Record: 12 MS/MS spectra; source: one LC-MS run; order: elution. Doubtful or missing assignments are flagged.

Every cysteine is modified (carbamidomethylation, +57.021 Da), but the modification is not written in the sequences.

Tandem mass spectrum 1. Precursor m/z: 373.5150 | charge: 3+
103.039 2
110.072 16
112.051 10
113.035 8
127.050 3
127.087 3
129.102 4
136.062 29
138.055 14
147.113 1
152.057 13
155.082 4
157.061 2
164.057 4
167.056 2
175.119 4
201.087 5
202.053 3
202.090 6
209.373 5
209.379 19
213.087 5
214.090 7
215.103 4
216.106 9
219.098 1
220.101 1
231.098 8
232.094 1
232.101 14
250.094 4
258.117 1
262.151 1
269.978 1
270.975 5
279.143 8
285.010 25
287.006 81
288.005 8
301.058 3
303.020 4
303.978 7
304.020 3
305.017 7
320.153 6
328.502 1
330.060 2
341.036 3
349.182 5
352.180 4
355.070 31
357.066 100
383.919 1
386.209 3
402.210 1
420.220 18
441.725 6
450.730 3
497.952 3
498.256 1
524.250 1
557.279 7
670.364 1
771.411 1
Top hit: AM(ox)ETLHASSR (prob. 90%)
Species: Mus musculus
Marked peaks: y4 (420.220); imm. H (110.072); y5(2+) (279.143); y5 (557.279); y8-H2O(2+) (441.725); y3 (349.182); b2-CH4SO (155.082); p-CH4SO(3+) (352.180); y1 (175.119); y7(2+) (386.209); y8(2+) (450.730); b5-CH4SO (498.256); y6 (670.364); y7 (771.411); y4-H2O (402.210); y9(2+) (524.250); y2 (262.151)

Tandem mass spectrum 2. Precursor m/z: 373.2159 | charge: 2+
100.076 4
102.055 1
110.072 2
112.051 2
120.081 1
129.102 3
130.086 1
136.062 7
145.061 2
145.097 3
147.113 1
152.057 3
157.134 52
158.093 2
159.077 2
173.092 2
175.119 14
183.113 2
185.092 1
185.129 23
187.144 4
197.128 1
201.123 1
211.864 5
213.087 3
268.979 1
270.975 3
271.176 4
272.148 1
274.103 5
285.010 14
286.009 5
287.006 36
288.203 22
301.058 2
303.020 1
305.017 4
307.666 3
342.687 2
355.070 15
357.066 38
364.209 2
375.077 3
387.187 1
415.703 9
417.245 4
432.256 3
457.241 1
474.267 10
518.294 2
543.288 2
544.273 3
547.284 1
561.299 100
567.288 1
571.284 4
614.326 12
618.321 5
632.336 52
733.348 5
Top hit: LASGELR (prob. 99%)
Species: Mus musculus
Marked peaks: y5 (561.299); a2 (157.134); y6 (632.336); b2 (185.129); y2 (288.203); y1 (175.119); y6-H2O (614.326); y4 (474.267); internal-SGE (274.103); y2-NH3 (271.176); y3 (417.245); y5-NH3 (544.273); y6-H2O(2+) (307.666); y5-H2O (543.288); y1-NH3 (158.093); p-H2O(2+) (364.209); internal-AS (159.077); internal-SG (145.061); imm. E (102.055); internal-SGEL (387.187); y4-NH3 (457.241); y5-H2O(2+) (272.148)

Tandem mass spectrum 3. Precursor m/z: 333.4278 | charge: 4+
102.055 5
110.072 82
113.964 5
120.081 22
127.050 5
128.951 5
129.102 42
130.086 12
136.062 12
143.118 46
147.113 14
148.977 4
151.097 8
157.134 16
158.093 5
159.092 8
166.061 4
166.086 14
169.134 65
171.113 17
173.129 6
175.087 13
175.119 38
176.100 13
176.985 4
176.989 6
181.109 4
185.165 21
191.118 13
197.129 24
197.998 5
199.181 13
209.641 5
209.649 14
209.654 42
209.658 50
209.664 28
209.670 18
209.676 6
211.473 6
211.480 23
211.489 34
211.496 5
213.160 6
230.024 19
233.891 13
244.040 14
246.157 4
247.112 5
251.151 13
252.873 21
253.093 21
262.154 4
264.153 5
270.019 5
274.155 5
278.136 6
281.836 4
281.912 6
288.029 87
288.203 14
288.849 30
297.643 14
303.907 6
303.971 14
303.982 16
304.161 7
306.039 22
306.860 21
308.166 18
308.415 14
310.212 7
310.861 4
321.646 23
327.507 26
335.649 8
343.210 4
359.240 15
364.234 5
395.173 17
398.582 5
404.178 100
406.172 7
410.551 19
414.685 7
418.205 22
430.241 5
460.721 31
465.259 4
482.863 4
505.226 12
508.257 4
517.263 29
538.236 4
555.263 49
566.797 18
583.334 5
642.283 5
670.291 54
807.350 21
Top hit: TPVLLHDHNER (prob. 99%)
Species: Mus musculus
Marked peaks: y6(2+) (404.178); imm. H (110.072); y5 (670.291); y4 (555.263); y1 (175.119); y7(2+) (460.721); y8(2+) (517.263); y3 (418.205); y6 (807.350); y10(3+) (410.551); y9(2+) (566.797); y10(4+) (308.166); y6-H2O(2+) (395.173); a2 (171.113); y10(4+) M+1 (308.415); y5(2+) (335.649); internal-PVL (310.212); y2 (304.161); y4(2+) (278.136); y1-NH3 (158.093); imm. E (102.055); internal-LLH (364.234); y4-NH3 (538.236); y8-H2O(2+) (508.257)

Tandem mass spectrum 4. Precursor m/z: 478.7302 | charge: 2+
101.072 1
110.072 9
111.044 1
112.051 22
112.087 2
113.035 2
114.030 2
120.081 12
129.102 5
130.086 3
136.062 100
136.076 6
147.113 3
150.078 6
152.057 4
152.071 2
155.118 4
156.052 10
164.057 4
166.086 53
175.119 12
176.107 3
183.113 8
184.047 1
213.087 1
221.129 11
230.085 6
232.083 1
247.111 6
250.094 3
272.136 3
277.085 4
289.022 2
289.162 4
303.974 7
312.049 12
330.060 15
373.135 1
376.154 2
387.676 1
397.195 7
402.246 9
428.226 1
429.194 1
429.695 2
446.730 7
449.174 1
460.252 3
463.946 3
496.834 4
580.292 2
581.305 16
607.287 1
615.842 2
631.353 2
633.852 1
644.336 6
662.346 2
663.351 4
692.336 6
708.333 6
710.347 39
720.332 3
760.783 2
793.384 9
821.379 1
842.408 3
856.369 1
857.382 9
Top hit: TFTM(ox)EGVR (prob. 90%)
Species: Mus musculus
Marked peaks: y1 (175.119); imm. F (120.081); a2 (221.129); p-CH4SO(2+) (446.730); y6 (708.333); y6-CH4SO (644.336); y4 (460.252); imm. R-NH3 (112.087); y5 (607.287)

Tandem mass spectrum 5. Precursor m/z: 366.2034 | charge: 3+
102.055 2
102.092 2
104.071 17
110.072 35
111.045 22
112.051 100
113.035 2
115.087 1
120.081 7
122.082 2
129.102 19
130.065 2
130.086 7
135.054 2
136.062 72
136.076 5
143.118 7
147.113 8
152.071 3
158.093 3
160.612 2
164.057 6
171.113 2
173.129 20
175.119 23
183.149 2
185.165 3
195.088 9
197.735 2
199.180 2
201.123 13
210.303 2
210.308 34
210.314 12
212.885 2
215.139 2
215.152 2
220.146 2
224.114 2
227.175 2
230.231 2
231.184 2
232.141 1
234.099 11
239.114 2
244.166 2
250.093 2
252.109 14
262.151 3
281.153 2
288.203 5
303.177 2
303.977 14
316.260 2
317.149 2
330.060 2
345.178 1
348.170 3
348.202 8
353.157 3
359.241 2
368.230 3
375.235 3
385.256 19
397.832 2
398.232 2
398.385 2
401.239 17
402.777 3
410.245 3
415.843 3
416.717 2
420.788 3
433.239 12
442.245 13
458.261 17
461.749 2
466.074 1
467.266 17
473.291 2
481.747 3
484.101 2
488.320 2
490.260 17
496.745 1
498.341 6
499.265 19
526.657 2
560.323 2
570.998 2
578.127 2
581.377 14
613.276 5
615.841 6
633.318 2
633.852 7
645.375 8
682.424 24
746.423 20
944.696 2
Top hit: VGGHTM(ox)LPIR (prob. 99%)
Marked peaks: imm. H (110.072); y6-CH4SO (682.424); y1 (175.119); y6 (746.423); y9(2+) (499.265); a2 (129.102); y3 (385.256); y9-H2O(2+) (490.260); y9-CH4SO(2+) (467.266); internal-GGH (252.109); y5-CH4SO (581.377); y7(2+) (442.245); y7-H2O(2+) (433.239); y5 (645.375); y4 (498.341); y2 (288.203); internal-GGHT (353.157); y7-CH4SO(2+) (410.245); y3-NH3 (368.230); y1-NH3 (158.093); b9(2+) (461.749)

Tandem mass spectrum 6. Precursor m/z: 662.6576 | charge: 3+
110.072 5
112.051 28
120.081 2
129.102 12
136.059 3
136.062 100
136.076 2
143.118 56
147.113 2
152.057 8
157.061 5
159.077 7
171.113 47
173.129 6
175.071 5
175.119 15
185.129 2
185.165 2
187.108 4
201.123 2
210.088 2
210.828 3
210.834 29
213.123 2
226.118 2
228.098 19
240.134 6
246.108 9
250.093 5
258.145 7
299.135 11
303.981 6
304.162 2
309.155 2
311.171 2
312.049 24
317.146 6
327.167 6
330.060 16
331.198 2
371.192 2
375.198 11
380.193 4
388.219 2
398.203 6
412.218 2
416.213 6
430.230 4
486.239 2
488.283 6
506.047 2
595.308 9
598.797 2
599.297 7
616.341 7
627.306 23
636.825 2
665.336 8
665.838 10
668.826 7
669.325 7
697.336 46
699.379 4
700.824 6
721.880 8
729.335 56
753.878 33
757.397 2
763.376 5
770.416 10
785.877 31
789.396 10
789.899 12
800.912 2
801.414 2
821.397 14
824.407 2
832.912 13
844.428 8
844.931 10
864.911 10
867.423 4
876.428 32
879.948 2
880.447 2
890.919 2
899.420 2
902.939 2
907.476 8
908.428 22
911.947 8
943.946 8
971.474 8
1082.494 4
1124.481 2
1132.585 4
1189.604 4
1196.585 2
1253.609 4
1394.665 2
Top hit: VASSALGM(ox)GPQHAM(ox)QIAER (prob. 99%)
Species: Mus musculus
Marked peaks: a2 (143.118); y13(2+) (729.335); b2 (171.113); y13-CH4SO(2+) (697.336); y14-CH4SO(2+) (753.878); y17-CH4SO(2+) (876.428); y14(2+) (785.877); y11(2+) (627.306); y17(2+) (908.428); internal-ASS-H2O (228.098); y1 (175.119); y15(2+) (821.397); y16-CH4SO(2+) (832.912); y15-CH4SO(2+) M+1 (789.899); y3 (375.198); y15-CH4SO(2+) (789.396); y16(2+) (864.911); y7-CH4SO (770.416); y11-CH4SO(2+) (595.308); internal-ASS (246.108); y18(2+) (943.946); y18-CH4SO(2+) (911.947); y8 (971.474); y8-CH4SO (907.476); y12-CH4SO(2+) M+1 (669.325); b3 (258.145); y5 (616.341); y12-CH4SO(2+) (668.826); y12(2+) (700.824); b3-H2O (240.134); b5-H2O (398.203); internal-ASSA (317.146); b4-H2O (327.167); b5 (416.213); y4 (488.283); y6 (763.376); imm. H (110.072); y11-CH4SO (1189.604); y10-CH4SO (1132.585); y11 (1253.609); y6-CH4SO (699.379); y10 (1196.585); y17-H2O(2+) (899.420); y8(2+) (486.239); a5 (388.219); y2 (304.162); y10(2+) (598.797)

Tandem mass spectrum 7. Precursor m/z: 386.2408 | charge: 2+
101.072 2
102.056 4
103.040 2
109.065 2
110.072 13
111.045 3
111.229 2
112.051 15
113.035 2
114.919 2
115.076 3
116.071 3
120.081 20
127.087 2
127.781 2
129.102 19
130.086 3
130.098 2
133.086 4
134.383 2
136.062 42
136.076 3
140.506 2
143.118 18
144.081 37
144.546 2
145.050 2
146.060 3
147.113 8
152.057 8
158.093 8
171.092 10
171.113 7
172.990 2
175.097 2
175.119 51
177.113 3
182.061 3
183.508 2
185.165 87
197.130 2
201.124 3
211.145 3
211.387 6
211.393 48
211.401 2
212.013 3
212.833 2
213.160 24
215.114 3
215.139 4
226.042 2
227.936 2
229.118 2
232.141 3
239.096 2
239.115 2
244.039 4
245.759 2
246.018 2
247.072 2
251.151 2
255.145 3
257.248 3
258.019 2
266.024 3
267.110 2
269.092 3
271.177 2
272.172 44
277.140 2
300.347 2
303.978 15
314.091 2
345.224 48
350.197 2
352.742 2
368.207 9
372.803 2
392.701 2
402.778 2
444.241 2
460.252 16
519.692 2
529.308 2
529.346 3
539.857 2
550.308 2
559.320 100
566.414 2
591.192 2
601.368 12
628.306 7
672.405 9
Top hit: VIVDIGR (prob. 99%)
Species: Mus musculus
Marked peaks: y5 (559.320); a2 (185.165); y1 (175.119); y3 (345.224); b2 (213.160); internal-IG-CO (143.118); y4 (460.252); y6 (672.405); y1-NH3 (158.093); internal-IG (171.113); internal-DI-CO (201.124); y2-NH3 (215.114); y2 (232.141); internal-DI (229.118)

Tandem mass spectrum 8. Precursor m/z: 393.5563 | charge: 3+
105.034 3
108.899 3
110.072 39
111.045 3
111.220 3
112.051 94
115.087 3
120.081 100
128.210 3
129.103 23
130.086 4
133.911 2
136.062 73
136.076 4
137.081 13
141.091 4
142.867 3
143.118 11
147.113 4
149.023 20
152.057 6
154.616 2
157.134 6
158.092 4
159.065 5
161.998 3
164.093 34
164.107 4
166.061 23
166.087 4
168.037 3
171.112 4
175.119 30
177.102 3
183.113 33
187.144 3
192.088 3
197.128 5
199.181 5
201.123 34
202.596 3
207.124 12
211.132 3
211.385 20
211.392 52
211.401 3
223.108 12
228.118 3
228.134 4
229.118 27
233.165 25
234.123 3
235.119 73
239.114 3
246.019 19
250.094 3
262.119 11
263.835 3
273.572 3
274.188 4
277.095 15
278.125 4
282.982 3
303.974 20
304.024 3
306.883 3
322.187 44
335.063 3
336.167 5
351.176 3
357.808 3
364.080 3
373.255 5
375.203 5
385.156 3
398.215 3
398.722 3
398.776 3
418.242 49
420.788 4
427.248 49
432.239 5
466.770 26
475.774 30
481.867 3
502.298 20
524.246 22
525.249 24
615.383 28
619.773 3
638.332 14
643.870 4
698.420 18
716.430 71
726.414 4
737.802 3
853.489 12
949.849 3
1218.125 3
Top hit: LDPHTLEVVR (prob. 99%)
Species: Mus musculus
Marked peaks: y6 (716.430); y7-H2O(2+) (418.242); y7(2+) (427.248); imm. H (110.072); a2 (201.123); y8(2+) (475.774); y1 (175.119); y5 (615.383); b2 (229.118); y8-H2O(2+) (466.770); y4 (502.298); y6-H2O (698.420); y7 (853.489); y3 (373.255); internal-PHT (336.167); y1-NH3 (158.092); y2 (274.188)

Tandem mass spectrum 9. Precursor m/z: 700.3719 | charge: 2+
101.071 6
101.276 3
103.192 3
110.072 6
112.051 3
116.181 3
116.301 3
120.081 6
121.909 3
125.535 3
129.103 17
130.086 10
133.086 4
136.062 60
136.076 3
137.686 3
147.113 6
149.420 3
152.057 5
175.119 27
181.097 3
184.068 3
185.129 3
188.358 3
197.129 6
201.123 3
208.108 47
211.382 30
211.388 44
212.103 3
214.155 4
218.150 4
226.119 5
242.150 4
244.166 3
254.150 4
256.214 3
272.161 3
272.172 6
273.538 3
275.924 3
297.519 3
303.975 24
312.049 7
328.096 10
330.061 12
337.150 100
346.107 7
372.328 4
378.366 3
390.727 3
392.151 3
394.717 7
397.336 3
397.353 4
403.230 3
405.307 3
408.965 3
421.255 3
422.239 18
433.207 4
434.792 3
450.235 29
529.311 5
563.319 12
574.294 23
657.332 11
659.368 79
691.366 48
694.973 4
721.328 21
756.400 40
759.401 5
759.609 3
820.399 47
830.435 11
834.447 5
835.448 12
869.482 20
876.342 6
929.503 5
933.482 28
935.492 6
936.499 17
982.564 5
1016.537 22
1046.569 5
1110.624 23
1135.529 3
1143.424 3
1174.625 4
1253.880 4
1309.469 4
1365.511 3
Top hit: QPQLIVM(ox)GNLDR (prob. 99%)
Species: Mus musculus
Marked peaks: b3-NH3 (337.150); p-H2O(2+) (691.366); b2-H2O (208.108); y7 (820.399); y7-CH4SO (756.400); b4-NH3 (450.235); y8 (933.482); y1 (175.119); y5 (574.294); y10-CH4SO (1110.624); y6 (721.328); y8-CH4SO (869.482); b5-NH3 (563.319); y6-CH4SO (657.332); a1 (101.071); y9-CH4SO (982.564); y9 (1046.569); b2 (226.119); y10 (1174.625); y3 (403.230)

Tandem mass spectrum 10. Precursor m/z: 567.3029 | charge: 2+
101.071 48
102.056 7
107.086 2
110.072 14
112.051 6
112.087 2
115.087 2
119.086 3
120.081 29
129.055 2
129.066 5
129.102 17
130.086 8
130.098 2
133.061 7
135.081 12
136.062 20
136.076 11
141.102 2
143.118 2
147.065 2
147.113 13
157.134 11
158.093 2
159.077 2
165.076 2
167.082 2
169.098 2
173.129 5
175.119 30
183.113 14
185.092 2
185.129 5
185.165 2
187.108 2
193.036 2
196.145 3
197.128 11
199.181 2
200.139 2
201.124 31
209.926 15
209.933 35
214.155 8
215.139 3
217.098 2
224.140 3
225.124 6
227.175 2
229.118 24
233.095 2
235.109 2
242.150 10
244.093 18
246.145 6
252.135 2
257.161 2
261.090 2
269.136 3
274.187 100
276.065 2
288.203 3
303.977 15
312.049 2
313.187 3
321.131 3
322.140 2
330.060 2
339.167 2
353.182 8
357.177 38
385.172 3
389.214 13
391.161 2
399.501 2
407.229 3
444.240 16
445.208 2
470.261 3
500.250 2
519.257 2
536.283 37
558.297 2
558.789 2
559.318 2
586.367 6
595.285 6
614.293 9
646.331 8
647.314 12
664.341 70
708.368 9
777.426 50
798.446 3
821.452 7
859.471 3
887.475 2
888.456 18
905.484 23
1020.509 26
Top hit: LDQLQFDVR (prob. 99%)
Species: Mus musculus
Marked peaks: y2 (274.187); y5 (664.341); y6 (777.426); imm. Q (101.071); b3 (357.177); y4 (536.283); a2 (201.124); y1 (175.119); imm. F (120.081); y8 (1020.509); b2 (229.118); y7 (905.484); internal-DQ (244.093); y7-NH3 (888.456); y7-H2O(2+) (444.240); y3 (389.214); y5-NH3 (647.314); internal-QL (242.150); internal-QL-CO (214.155); y5-H2O (646.331); b4 (470.261); b3-H2O (339.167); y7-H2O (887.475); y2-NH3 (257.161); y4-NH3 (519.257); y1-NH3 (158.093); imm. R-NH3 (112.087); p-H2O(2+) (558.297); internal-QFD (391.161); p-NH3(2+) (558.789)

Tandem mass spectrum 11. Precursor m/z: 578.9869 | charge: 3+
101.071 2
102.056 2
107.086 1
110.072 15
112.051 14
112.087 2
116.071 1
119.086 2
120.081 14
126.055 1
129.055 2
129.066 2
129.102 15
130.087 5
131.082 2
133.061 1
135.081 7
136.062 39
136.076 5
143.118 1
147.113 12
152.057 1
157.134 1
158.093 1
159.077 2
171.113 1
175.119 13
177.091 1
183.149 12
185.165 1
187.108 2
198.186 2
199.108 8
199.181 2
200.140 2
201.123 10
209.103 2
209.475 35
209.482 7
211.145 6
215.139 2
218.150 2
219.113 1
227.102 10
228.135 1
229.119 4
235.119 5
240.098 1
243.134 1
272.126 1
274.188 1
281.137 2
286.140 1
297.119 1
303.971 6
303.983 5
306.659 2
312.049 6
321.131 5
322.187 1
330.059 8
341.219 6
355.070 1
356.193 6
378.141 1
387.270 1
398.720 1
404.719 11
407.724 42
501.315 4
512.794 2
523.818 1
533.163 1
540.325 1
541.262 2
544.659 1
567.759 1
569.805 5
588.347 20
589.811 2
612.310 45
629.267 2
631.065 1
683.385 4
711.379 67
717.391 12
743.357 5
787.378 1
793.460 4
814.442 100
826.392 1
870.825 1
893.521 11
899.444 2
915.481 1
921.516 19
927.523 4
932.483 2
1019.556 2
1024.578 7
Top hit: RPGSVDVPLPESNIVR (prob. 99%)
Species: Mus musculus
Marked peaks: y7 (814.442); b7 (711.379); b6 (612.310); y7(2+) (407.724); y5 (588.347); b9 (921.516); y1 (175.119); internal-PL-CO (183.149); y6 (717.391); b8(2+) (404.719); a9 (893.521); internal-PE (227.102); internal-PE-CO (199.108); y9 (1024.578); b7(2+) (356.193); internal-PL (211.145); y8 (927.523); y4 (501.315); a7 (683.385); imm. E (102.056); internal-PESNI (541.262); internal-NI-CO (200.140); internal-SV (187.108); b6(2+) (306.659); imm. R-NH3 (112.087); y9(2+) (512.794); y3 (387.270); y7-H2O(2+) (398.720); y1-NH3 (158.093); y2 (274.188); internal-NI (228.135)

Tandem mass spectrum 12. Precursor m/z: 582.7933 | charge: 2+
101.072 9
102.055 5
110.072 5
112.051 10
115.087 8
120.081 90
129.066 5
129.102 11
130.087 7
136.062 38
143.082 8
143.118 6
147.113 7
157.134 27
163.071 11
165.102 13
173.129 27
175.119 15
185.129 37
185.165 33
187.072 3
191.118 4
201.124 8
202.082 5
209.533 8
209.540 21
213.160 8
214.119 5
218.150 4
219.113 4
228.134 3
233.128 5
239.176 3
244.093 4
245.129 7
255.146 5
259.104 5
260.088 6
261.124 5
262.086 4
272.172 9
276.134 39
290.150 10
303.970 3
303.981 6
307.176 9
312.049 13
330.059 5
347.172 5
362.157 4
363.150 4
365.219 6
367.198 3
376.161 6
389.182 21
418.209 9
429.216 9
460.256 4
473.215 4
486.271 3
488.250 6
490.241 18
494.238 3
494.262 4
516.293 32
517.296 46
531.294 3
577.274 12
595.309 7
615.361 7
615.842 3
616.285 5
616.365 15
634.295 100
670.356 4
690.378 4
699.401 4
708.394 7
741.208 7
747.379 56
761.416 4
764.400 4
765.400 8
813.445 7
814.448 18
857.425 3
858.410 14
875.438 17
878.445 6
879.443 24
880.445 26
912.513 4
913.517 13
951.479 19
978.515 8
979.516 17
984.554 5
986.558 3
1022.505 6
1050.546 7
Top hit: FCKTPLAGDR (prob. 60%)
Marked peaks: b5 (634.295); imm. F (120.081); b6 (747.379); b8 (875.438); y1 (175.119); b8-NH3 (858.410); y2 (290.150); y4 (418.209); b8-H2O(2+) (429.216); b5-H2O (616.285); y3 (347.172); internal-AGD (244.093); b8-H2O (857.425); y5 (531.294)

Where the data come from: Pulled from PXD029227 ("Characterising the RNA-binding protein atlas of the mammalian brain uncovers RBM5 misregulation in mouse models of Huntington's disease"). The origin of the sample is Mus musculus. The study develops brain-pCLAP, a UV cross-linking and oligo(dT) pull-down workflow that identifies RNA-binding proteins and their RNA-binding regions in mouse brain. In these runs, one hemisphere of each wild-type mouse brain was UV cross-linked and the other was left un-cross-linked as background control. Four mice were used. Sample details: material: brain hemisphere dissociated cells; genotype: wild type (R6/2 littermate); treatment: not cross-linked; extract: oligo(dT) pull-down of RNA-bound peptides; method: Q Exactive HF, C18 nanoLC, DDA. Digestion enzyme: trypsin. MS2 fragmentation method: HCD.